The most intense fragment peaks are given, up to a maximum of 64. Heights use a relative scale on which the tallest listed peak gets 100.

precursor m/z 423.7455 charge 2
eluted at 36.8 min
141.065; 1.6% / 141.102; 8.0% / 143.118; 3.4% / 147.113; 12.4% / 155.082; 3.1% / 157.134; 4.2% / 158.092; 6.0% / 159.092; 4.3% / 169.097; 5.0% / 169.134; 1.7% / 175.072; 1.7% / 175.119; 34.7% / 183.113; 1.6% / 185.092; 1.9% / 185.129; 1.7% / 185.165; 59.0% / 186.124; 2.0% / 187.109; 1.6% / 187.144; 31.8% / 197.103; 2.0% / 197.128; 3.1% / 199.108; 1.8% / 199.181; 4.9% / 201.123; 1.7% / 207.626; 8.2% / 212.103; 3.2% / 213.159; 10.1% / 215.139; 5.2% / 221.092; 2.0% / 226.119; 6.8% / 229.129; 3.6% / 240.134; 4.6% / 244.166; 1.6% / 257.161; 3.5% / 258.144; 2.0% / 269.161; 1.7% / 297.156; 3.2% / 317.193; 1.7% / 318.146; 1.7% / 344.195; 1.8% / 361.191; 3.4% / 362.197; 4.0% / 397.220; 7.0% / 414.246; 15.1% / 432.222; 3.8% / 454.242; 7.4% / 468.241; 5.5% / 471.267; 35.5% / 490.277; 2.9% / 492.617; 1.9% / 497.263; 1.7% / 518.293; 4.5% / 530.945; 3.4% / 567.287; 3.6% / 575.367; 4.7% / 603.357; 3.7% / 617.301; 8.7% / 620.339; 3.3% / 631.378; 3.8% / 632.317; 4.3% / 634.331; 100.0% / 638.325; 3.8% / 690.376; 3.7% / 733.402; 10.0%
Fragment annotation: 634.331 y6, 185.165 a2, 471.267 y5, 175.119 y1, 414.246 y4, 213.159 b2, 733.402 y7, 617.301 y6-NH3, 207.626 y4++, 141.102 int. PA-CO, 454.242 y5-NH3, 397.220 y4-NH3, 226.119 int. GPA, 158.092 y1-NH3, 169.097 int. PA, 240.134 int. PAA, 229.129 y2-NH3, 297.156 int. GPAA, 155.082 int. GP, 221.092 int. YG, 318.146 int. YGP, 317.193 y3
Best match: LVYGPAAR (prob. 99%)
Modifications: none
Calculated monoisotopic mass: 845.4759 Da
Explained intensity: 68%
Taxon: Equus caballus
Residues the ladder does not order: none

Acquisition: Organism: Equus caballus. The protein sample was treated with trypsin for digestion. Ion dissociation was performed by HCD.